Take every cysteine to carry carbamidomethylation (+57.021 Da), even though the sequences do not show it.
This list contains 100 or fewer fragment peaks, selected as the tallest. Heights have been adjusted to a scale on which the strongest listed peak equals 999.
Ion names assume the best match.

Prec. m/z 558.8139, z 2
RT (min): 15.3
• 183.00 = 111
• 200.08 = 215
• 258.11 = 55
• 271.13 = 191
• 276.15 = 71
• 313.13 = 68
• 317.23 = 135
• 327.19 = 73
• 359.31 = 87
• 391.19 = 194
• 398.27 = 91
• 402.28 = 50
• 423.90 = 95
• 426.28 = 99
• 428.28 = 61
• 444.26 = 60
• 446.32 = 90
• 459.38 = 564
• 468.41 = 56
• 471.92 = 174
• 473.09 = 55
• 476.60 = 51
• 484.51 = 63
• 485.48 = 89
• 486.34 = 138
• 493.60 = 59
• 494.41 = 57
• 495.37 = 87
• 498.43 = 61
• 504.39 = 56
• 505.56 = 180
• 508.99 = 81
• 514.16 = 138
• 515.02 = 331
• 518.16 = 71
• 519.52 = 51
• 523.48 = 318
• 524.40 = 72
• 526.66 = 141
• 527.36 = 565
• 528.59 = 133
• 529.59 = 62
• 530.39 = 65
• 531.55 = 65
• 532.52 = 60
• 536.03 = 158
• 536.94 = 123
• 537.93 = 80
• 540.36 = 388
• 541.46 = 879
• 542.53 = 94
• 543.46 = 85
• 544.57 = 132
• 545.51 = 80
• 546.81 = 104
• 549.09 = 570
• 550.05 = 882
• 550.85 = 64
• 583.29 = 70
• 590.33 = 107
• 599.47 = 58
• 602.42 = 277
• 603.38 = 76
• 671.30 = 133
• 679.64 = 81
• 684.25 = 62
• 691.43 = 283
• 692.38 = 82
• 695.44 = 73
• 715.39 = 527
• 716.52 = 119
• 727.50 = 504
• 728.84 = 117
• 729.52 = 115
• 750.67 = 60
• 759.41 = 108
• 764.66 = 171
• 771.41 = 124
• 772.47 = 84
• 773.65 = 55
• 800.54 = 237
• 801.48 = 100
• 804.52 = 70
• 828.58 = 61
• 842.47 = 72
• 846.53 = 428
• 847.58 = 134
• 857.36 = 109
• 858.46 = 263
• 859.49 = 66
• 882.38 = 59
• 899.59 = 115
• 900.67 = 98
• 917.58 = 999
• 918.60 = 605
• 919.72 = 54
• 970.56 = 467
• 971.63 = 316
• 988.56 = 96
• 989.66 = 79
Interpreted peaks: 317.23 y3; 446.32 y4; 602.42 y5; 715.39 y6; 846.53 y7; 423.90 y7++; 917.58 y8; 459.38 y8++; 523.48 y9++; 200.08 b2; 271.13 b3; 402.28 b4; 671.30 b6; 800.54 b7; 857.36 b8; 970.56 b9; 428.28 y4-H2O; 828.58 y7-H2O; 899.59 y8-H2O; 183.00 b2-NH3; 498.43 b5-NH3; 550.05 precursor-H2O++; 603.38 y5 isotope; 716.52 y6 isotope; 801.48 b7 isotope; 847.58 y7 isotope; 918.60 y8 isotope; 971.63 b9 isotope
Top candidate: AQAMIREGLK (very strong, 99%)
Modifications: none
Formula: C47H85N15O14S
Matched intensity: 44%
Cleavages seen: 9 of 9
Precursor neutral mass: 1115.613 Da

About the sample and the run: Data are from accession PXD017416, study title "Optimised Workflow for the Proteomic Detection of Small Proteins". The sample under study is from Bacillus subtilis subsp. subtilis str. 168. Sample details: strain: 168 trp+; material: cells (intracellular proteins); extract: Lys-C digest; method: LTQ Orbitrap Elite, CID. Fragmented by CID. The fragment scans are low resolution (about ±0.5 m/z).